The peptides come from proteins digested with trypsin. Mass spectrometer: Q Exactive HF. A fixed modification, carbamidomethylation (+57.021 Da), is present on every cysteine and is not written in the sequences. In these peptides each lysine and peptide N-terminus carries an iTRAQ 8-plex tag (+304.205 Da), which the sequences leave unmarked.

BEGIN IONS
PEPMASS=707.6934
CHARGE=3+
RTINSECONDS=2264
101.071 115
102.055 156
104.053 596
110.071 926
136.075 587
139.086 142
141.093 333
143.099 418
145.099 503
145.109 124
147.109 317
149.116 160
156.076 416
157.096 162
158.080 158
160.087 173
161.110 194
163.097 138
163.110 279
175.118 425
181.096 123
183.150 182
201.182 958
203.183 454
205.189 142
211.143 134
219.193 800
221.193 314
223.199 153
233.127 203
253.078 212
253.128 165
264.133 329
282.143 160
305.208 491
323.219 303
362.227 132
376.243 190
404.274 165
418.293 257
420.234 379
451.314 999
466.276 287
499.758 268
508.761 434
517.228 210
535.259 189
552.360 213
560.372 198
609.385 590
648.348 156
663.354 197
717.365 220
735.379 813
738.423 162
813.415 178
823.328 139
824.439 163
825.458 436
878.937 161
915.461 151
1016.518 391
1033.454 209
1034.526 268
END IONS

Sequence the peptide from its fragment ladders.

The uncharged mass of the precursor at m/z 707.6934 (3+) is 2120.058 Da.

Beginning at water plus a proton (19.018), read the y ions from the C-terminus:
y1 451.314: +432.296 = K(+304.21)
y2 552.360: +101.046 = T
y3 609.385: +57.025 = G
y4 738.423: +129.038 = E
y5 825.458: +87.035 = S
Delta (MH+ - last y): 1295.61 = a stretch of undetermined residues

The b series goes from the N-terminus, and its starting value is a proton (1.007):
b1 420.234: +419.227 = tentatively D, after taking off the terminal +304.21
b2 535.259: +115.025 = D
b3 648.348: +113.089 = L/I
b4 735.379: +87.031 = S
b(n) 1034.526: +299.147 = a gap consistent with L/I + W

Between the cleavages of b 1034.526 and y 825.458, by the precursor mass: 262.09 = a gap consistent with D + F, or M + M

What the steps support is [gap 419.227]DLS[gap 299.147][gap 262.09]SEGTK; they leave the rest open. Leu and Ile weigh the same, so both are written L.

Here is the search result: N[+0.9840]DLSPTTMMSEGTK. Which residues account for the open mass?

419.227: [+304.2054]-N[+0.9840], 419.232 by calculation
299.147: PTT, 299.148 by calculation
262.09: MM, 262.081 by calculation
The whole peptide comes to 2120.059 Da, against 2120.058 measured.

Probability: 99%
Marked peaks: 102.055 (immonium E), 104.053 (immonium M), 305.208 (cleaved tag), 420.234 (b_1), 451.314 (y_1), 535.259 (b_2), 552.360 (y_2), 609.385 (y_3), 648.348 (b_3), 717.365 (b_4-18), 735.379 (b_4), 738.423 (y_4), 825.458 (y_5), 915.461 (b_6-18), 1016.518 (b_7-18), 1034.526 (b_7)